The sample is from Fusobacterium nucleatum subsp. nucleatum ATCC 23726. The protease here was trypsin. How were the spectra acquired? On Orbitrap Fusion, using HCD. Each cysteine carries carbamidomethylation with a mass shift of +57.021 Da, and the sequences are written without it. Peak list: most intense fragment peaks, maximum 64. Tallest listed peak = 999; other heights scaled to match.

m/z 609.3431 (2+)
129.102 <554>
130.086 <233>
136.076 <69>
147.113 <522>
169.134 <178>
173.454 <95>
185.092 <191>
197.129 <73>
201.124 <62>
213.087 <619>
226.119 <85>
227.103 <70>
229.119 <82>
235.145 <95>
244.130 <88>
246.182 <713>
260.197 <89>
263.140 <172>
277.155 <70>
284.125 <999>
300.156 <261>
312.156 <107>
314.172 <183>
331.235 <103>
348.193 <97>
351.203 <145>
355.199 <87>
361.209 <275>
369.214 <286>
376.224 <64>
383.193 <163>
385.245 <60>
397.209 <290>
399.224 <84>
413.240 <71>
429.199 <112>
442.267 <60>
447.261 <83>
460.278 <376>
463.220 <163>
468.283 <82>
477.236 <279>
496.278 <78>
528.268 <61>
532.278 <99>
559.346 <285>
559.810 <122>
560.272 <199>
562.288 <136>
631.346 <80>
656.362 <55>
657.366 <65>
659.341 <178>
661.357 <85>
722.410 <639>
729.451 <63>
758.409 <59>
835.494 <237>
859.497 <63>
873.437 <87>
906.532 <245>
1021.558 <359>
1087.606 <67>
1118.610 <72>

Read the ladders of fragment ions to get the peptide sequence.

Precursor at m/z 609.3431 and 2+, hence neutral mass 1216.672 Da.

y ladder, read from the C-terminal end, beginning with water plus a proton (19.018):
y1 147.113: +128.095 = K
y2 246.182: +99.069 = V
y3 361.209: +115.027 = D
y4 460.278: +99.069 = V
y5 559.346: +99.068 = V
y6 722.410: +163.064 = Y
y7 835.494: +113.084 = L/I
y8 906.532: +71.038 = A
y9 1021.558: +115.026 = D
y10 1118.610: +97.052 = P
Gap from the last y ion to MH+: 99.07 = V

b series, N-terminal end first, starting from the mass of a proton (1.007):
b2 197.129: +196.122 = a gap, perhaps P + V
b3 312.156: +115.027 = D
b4 383.193: +71.037 = A
b5 496.278: +113.085 = L/I
b6 659.341: +163.063 = Y
b7 758.409: +99.068 = V

The sequence assigned to this spectrum is VPDAIYVVDVK, and its computed mass is 1216.670 Da. Note that the steps do not separate L from I.

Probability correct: 0.99
Matched peaks:
147.113	y1+
246.182	y2+
361.209	y3+
460.278	y4+
559.346	y5+
722.410	y6+
835.494	y7+
906.532	y8+
1021.558	y9+
1118.610	y10+
559.810	y10++
197.129	b2+
312.156	b3+
383.193	b4+
496.278	b5+
659.341	b6+
758.409	b7+
129.102	y1-H2O+
130.086	y1-NH3+
442.267	y4-H2O+
169.134	a2+
355.199	a4+
468.283	a5+
631.346	a6+
185.092	PD-CO internal
213.087	PD internal
235.145	YV-CO internal
263.140	YV internal
277.155	IY internal
284.125	PDA internal
300.156	DAI internal
314.172	VVD internal
348.193	AIY internal
376.224	IYV internal
397.209	PDAI internal
413.240	VVDV internal
447.261	AIYV internal
463.220	DAIY internal
477.236	YVVD internal
560.272	PDAIY internal
136.076	imm. Y